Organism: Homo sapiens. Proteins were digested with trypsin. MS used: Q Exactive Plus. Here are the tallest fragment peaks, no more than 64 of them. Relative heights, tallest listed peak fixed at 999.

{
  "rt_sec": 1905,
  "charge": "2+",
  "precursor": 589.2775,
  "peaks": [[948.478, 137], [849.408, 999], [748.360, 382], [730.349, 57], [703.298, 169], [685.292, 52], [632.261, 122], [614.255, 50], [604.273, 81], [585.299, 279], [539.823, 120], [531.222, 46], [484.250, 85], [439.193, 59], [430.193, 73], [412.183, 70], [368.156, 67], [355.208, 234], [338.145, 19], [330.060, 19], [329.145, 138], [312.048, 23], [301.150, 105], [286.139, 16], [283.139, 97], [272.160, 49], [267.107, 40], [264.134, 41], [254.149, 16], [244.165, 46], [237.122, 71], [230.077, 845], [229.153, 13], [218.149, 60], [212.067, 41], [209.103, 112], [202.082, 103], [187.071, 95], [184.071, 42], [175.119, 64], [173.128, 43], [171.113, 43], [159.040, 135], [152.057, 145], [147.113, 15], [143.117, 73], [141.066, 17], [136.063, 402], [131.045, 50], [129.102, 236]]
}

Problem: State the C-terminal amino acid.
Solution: Lysine (K)

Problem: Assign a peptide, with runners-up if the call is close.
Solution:
1) [Carbamyl]-DAVTYTEHAK (confidence 0.85)
2) something unlisted (confidence 0.15)

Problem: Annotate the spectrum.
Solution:
147.113: y1
218.149: y2
355.208: y3
484.250: y4
585.299: y5
748.360: y6
849.408: y7
948.478: y8
159.040: b1
230.077: b2
329.145: b3
430.193: b4
129.102: y1-18
730.349: y6-18
212.067: b2-18
412.183: b4-18
131.045: a1
202.082: a2
301.150: a3
143.117: internal AV-28
171.113: internal AV
209.103: internal HA
254.149: internal AVT-18
267.107: internal EH
272.160: internal AVT
338.145: internal EHA
368.156: internal TEH
439.193: internal TEHA
531.222: internal YTEH

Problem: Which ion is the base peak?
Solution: The annotation at m/z 849.408 is y7, which stands for the last 7 residues (TYTEHAK), charge 1+.

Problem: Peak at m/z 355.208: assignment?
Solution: The signal at m/z 355.208 corresponds to y3, namely the last 3 residues (HAK), charge 1+.

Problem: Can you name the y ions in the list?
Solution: y1, y2, y3, y4, y5, y6, y7 and y8.